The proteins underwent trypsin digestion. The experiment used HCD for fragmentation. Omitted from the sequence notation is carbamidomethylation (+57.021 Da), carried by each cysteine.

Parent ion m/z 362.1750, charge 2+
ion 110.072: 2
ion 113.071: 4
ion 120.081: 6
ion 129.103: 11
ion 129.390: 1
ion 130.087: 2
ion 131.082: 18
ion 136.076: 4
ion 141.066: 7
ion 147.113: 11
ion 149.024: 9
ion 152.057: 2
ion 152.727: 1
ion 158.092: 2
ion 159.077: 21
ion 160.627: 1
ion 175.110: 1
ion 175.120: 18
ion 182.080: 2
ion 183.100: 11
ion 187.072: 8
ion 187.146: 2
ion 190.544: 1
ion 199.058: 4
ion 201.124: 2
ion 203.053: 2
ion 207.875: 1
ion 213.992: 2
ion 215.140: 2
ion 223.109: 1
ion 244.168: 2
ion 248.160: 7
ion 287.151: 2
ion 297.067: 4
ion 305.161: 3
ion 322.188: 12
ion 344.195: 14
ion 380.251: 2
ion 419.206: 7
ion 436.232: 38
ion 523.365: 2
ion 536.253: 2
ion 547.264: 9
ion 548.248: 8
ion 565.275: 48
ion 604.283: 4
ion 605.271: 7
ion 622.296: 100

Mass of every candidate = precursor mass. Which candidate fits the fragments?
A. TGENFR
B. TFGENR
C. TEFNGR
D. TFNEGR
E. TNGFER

It is A, TGENFR. Ion types: b and y; matched: 6 for A, 2 for B, 2 for C, 2 for D and 2 for E.

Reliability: high, 99%
Explained peaks: 120.081 imm F, 131.082 a2+, 141.066 b2-H2O+, 158.092 y1-NH3+, 159.077 b2+, 175.120 y1+, 187.072 internal GE, 305.161 y2-NH3+, 322.188 y2+, 419.206 y3-NH3+, 436.232 y3+, 547.264 y4-H2O+, 548.248 y4-NH3+, 565.275 y4+, 604.283 y5-H2O+, 605.271 y5-NH3+, 622.296 y5+